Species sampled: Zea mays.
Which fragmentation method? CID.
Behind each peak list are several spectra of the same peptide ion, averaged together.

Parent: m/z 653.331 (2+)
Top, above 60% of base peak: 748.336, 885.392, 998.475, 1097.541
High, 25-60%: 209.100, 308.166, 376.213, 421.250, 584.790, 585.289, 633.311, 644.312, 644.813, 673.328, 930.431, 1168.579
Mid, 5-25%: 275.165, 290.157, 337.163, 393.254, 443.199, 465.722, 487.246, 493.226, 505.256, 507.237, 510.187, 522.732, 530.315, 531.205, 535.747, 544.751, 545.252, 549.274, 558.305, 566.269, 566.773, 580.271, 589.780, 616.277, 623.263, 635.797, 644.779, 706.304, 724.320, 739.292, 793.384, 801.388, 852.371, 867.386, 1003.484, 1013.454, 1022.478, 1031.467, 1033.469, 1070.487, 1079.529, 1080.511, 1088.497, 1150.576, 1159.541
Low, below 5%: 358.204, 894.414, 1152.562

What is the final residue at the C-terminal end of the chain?
The residue is lysine (K).

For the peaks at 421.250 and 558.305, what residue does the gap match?
The separation is 137.055, consistent with histidine (H) at residue mass 137.059.

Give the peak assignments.
y3+ = 275.165; y4+ = 376.213; y5+ = 505.256; y6+ = 633.311; y7+ = 748.336; y8+ = 885.392; y8++ = 443.199; y9+ = 998.475; y10+ = 1097.541; y10++ = 549.274; y11+ = 1168.579; y11++ = 584.790; b2+ = 209.100; b3+ = 308.166; b4+ = 421.250; b5+ = 558.305; b6+ = 673.328; b7+ = 801.388; b8+ = 930.431; b8++ = 465.722; b9+ = 1031.467; b10+ = 1088.497; b10++ = 544.751; b11+ = 1159.541; b11++ = 580.271; y4-H2O+ = 358.204; y5-H2O+ = 487.246; y6-NH3+ = 616.277; y8-H2O+ = 867.386; y10-H2O+ = 1079.529; y10-NH3+ = 1080.511; y11-H2O+ = 1150.576; b3-H2O+ = 290.157; b9-H2O+ = 1013.454; b9-H2O++ = 507.237; b10-H2O+ = 1070.487; b10-H2O++ = 535.747; a4+ = 393.254; a5+ = 530.315; a9+ = 1003.484; precursor-H2O++ = 644.312; precursor-NH3++ = 644.813; int(HDQE) = 510.187; b10++ M+1 = 545.252; y11++ M+1 = 585.289

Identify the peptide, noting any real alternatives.
HAVLHDQETGAK - 0.99